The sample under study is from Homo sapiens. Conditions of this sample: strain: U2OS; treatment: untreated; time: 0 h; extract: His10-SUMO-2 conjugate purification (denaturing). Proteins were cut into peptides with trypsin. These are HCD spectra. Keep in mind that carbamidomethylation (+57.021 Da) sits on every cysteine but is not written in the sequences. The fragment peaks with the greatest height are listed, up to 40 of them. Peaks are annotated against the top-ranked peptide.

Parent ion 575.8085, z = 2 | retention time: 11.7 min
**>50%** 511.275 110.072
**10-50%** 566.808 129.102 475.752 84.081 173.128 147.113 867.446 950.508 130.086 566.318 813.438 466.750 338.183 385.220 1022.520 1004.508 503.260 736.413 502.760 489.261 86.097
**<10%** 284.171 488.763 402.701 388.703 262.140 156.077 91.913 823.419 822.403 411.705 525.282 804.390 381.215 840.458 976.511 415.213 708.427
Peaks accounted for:
y1 +K	147.113
y2 +H	284.171
y3 +M	415.213
y6 +LRE	813.438
y7 +H	950.508
y7++	475.752
y8++ +V	525.282
b3 +TVH	338.183
b6 +LRE	736.413
b7 +M	867.446
b8 +H	1004.508
b8++	502.760
y1-H2O	129.102
y1-NH3	130.086
y7-H2O++	466.750
a2	173.128
a8	976.511
prec-H2O++	566.808
immonium K-NH3	84.081
immonium L/I	86.097
immonium H	110.072
b8++ 13C	503.260
Assignment: TVHLREMHK, probability 90%
Cleavages seen: 6 of 8; Source protein: Zinc finger protein basonuclin-2 (BNC2, Q6ZN30); Neutral mass: 1149.602 Da; Residues the ladder does not order: L4-E6